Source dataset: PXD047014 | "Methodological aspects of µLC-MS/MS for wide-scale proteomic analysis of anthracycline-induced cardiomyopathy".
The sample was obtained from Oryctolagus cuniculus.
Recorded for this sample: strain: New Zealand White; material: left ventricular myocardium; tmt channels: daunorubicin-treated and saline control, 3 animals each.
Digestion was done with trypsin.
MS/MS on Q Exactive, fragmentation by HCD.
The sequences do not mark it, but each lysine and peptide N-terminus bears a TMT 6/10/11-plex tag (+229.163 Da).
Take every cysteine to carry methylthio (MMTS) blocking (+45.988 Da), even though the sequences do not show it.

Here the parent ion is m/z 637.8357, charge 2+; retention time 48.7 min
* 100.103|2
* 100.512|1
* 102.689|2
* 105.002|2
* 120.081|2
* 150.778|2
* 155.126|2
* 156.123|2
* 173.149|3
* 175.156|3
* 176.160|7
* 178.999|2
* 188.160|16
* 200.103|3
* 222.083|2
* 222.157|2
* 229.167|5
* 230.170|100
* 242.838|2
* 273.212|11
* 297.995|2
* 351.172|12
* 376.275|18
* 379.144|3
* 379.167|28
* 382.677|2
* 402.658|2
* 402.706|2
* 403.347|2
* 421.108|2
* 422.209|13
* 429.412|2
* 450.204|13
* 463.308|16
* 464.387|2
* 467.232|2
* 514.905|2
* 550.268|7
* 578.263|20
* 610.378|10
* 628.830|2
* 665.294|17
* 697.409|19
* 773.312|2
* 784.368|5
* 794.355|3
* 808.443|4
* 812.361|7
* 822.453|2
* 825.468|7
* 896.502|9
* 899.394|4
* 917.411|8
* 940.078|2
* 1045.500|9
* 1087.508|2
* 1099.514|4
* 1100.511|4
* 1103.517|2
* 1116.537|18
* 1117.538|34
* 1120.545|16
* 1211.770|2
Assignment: CAQSFSK 99%
Mods: only the fixed ones | Calculated mass: 1273.6565 Da | Explained intensity: 63% | Backbone bonds with an ion: 6 of 6 | Protein match: Aspartate aminotransferase (GOT1, A0A5F9CJY4) | Location: 282-288 | Cleavage: one end was not made by the enzyme
Labelled peaks: 120.081 is immonium F, 200.103 is internal AQ, 230.170 is intact tag, 351.172 is a1, 376.275 is y1, 379.167 is b1, 422.209 is a2, 450.204 is b2, 463.308 is y2, 550.268 is a3, 578.263 is b3, 610.378 is y3, 628.830 is precursor-H2O++, 665.294 is b4, 697.409 is y4, 784.368 is a5, 794.355 is b5-H2O, 808.443 is y5-NH3, 812.361 is b5, 825.468 is y5, 896.502 is y6, 899.394 is b6